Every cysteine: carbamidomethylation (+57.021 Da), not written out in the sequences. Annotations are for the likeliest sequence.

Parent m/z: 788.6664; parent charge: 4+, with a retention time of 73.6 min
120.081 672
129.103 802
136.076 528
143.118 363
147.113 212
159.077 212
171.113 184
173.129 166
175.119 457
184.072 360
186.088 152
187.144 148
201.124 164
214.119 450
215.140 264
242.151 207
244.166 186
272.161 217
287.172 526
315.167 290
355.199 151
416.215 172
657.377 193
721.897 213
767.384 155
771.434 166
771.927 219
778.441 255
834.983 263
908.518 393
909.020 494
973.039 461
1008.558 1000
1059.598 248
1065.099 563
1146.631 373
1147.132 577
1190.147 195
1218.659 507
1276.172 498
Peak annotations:
ion	m/z
y1 +R	175.119
y11++	657.377
y12++ +E	721.897
y13++ +L	778.441
y14++ +L	834.983
y15++ +F	908.518
y16++ +E	973.039
y17++ +A	1008.558
y18++ +L	1065.099
y19++ +Y	1146.631
y20++ +S	1190.147
y21++ +G	1218.659
y22++ +D	1276.172
b3 +[Carbamyl]-TGI	315.167
b4 +T	416.215
b2-H2O	184.072
a3	287.172
internal-GI-CO	143.118
internal-TG	159.077
internal-GI	171.113
internal-GQ	186.088
internal-IT-CO	187.144
internal-IT	215.140
internal-GIT	272.161
Imm-F	120.081
Imm-Y	136.076
y15++ 13C	909.020
y19++ 13C	1147.132
Proposed peptide: [Carbamyl]-TGITGQDGSYLAEFLLEKGYEVHGIVRR (confident)
Molecular formula: C140H219N39O44
Calculated mass: 3150.6098 Da
Backbone bonds with an ion: 15 of 27
Precursor neutral mass: 3150.636 Da

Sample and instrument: The sample was prepared from Homo sapiens. Conditions of this sample: clinical group: histologically normal; time: adult; material: natural killer cells; extract: basic reversed-phase peptide fractionation; method: basic reversed-phase fractionation, LTQ Orbitrap Elite; fraction: 14. Acquired with HCD fragmentation.